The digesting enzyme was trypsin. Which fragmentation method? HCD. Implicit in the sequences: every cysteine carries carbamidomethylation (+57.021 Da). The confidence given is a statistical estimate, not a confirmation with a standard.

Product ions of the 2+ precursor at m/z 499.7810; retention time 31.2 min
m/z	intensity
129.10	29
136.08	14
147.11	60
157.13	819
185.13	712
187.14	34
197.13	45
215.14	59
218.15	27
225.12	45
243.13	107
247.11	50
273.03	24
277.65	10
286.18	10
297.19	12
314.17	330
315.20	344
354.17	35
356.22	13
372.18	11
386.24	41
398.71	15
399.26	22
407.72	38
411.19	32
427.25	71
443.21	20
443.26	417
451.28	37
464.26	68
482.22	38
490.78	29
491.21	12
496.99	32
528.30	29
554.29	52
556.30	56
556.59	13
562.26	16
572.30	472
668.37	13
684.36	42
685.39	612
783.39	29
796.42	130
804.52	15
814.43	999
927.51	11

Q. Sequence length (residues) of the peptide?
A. Its length is 10 residues.

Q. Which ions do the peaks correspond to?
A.
* 147.11 = y1 +K
* 218.15 = y2 +A
* 315.20 = y3 +P
* 386.24 = y4 +A
* 443.26 = y5 +G
* 572.30 = y6 +E
* 685.39 = y7 +L
* 814.43 = y8 +E
* 407.72 = y8^2+
* 927.51 = y9 +L
* 464.26 = y9^2+
* 185.13 = b2 +AL
* 314.17 = b3 +E
* 427.25 = b4 +L
* 556.30 = b5 +E
* 684.36 = b7 +GA
* 129.10 = y1-H2O
* 297.19 = y3-H2O
* 554.29 = y6-H2O
* 277.65 = y6-H2O^2+
* 796.42 = y8-H2O
* 398.71 = y8-H2O^2+
* 157.13 = a2
* 286.18 = a3
* 399.26 = a4
* 528.30 = a5
* 490.78 = precursor-H2O^2+
* 215.14 = internal LE-CO
* 225.12 = internal LE-H2O
* 243.13 = internal LE
* 354.17 = internal ELE-H2O
* 356.22 = internal LEL
* 372.18 = internal ELE

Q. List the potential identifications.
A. ALELEGAPAK, 99%

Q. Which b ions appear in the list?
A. b2, b3, b4, b5 and b7.

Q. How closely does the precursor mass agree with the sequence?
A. theoretical_mz=499.7795; error=+3.0 ppm.

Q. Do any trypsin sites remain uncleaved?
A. None present.

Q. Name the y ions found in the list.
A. y1, y2, y3, y4, y5, y6, y7, y8 and y9.